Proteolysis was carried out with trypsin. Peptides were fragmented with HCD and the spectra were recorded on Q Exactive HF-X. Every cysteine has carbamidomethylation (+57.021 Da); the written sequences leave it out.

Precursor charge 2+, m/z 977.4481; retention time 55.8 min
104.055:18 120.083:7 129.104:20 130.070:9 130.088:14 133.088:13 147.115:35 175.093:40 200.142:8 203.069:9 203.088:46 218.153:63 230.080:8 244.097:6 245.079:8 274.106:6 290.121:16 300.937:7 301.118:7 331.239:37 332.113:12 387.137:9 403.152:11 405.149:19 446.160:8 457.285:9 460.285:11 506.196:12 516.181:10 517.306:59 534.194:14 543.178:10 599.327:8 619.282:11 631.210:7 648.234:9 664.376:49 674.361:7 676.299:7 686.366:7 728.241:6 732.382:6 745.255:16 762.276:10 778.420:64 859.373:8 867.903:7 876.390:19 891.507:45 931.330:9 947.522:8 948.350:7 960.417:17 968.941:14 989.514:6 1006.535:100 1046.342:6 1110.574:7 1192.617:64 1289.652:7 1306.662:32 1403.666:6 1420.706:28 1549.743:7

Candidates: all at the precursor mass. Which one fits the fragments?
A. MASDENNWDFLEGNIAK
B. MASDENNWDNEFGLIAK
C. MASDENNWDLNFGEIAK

MASDENNWDLNFGEIAK, option C. Per candidate, the matched b and y ions number 17 for A, 17 for B and 19 for C.

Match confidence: 0.99
Matched peaks: imm(M) (104.055) | imm(F) (120.083) | y1-H2O (129.104) | y1-NH3 (130.088) | y1 (147.115) | a2 (175.093) | y2-H2O (200.142) | internal SD (203.069) | b2 (203.088) | y2 (218.153) | internal EN (244.097) | internal DE (245.079) | internal ASD (274.106) | b3 (290.121) | y3 (331.239) | internal SDE (332.113) | b4-H2O (387.137) | internal ASDE (403.152) | b4 (405.149) | internal SDEN (446.160) | y4 (460.285) | a5 (506.196) | b5-H2O (516.181) | y5 (517.306) | b5 (534.194) | b6-NH3 (631.210) | b6 (648.234) | y6 (664.376) | b7-NH3 (745.255) | b7 (762.276) | y7 (778.420) | y15-NH3^2 (867.903) | y8 (891.507) | b8-NH3 (931.330) | precursor-NH3^2 (968.941) | y9-NH3 (989.514) | y9 (1006.535) | y10 (1192.617) | y11 (1306.662) | y12 (1420.706) | y13 (1549.743)